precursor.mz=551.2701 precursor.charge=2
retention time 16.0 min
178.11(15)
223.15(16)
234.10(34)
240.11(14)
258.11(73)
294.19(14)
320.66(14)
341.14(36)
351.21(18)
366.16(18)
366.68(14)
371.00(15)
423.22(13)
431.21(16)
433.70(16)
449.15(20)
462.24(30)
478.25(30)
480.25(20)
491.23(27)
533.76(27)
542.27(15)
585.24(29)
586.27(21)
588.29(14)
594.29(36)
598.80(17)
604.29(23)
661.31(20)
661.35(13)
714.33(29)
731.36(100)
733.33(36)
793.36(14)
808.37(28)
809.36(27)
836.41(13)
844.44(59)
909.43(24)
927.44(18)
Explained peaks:
- 294.19: y2 +FK
- 351.21: y3 +G
- 480.25: y4 +E
- 594.29: y5 +N
- 731.36: y6 +H
- 844.44: y7 +L
- 258.11: b2 +EQ
- 808.37: b7
- 462.24: y4-18
- 714.33: y6-17
- 478.25: y8-17^2
- 491.23: b4-17
- 604.29: b5-18
- 733.33: b6-18
- 542.27: precursor-18^2
First choice: EQLHNEGFK
P(correct): 0.99
Modified residues: none
Molecular formula: C48H72N14O16
Precursor mass error: +0.5 ppm
Cleavages seen: 6 of 8
From protein: Carbamoyl-phosphate synthase [ammonia], mitochondrial (Cps1, P07756)
Species: Rattus norvegicus
Precursor neutral mass: 1100.526 Da
Order not fixed by the main ion series: E1-Q2, F8-K9

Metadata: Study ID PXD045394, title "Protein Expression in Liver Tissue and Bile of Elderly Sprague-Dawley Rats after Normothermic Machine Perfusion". Source organism: Rattus norvegicus. The sample: strain: Sprague-Dawley; material: liver tissue. The digesting enzyme was trypsin. The data come from impact II.